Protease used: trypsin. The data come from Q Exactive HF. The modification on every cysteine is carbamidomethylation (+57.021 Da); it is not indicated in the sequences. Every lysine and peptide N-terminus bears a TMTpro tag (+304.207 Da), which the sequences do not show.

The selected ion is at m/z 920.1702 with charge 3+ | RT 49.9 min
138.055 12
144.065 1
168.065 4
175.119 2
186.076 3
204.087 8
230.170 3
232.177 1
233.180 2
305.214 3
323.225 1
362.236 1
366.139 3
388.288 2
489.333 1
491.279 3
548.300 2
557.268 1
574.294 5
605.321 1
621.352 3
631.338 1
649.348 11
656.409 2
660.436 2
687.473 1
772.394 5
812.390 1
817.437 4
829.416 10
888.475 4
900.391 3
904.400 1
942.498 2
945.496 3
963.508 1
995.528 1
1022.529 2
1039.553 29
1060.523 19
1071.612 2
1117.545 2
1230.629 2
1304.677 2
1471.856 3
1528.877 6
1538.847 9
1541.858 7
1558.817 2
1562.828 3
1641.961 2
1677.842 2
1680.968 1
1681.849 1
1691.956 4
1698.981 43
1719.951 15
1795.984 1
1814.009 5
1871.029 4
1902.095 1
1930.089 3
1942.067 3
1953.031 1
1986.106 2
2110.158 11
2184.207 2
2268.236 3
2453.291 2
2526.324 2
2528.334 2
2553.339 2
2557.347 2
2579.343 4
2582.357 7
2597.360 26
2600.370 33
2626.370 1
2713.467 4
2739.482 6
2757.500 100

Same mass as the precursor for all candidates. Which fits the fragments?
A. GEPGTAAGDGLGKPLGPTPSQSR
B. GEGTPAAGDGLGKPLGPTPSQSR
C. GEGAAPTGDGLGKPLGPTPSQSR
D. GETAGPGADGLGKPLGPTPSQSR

Answer: B

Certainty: 99%
Ions assigned: 175.119 [y1] | 574.294 [y5] | 772.394 [y7] | 829.416 [y8] | 942.498 [y9] | 1039.553 [y10] | 1471.856 [y11] | 1528.877 [y12] | 1641.961 [y13] | 1698.981 [y14] | 1814.009 [y15] | 1871.029 [y16] | 1942.067 [y17] | 2110.158 [y19] | 2268.236 [y21] | 362.236 [b1] | 491.279 [b2] | 548.300 [b3] | 649.348 [b4] | 817.437 [b6] | 888.475 [b7] | 945.496 [b8] | 1060.523 [b9] | 1117.545 [b10] | 1230.629 [b11] | 1719.951 [b13] | 1930.089 [b15] | 557.268 [y5-NH3] | 812.390 [y8-NH3] | 1022.529 [y10-NH3] | 1680.968 [y14-H2O] | 1795.984 [y15-H2O] | 631.338 [b4-H2O] | 621.352 [a4] | 1691.956 [a13] | 1902.095 [a15] | 660.436 [int. GLGK] | 305.214 [cleaved tag]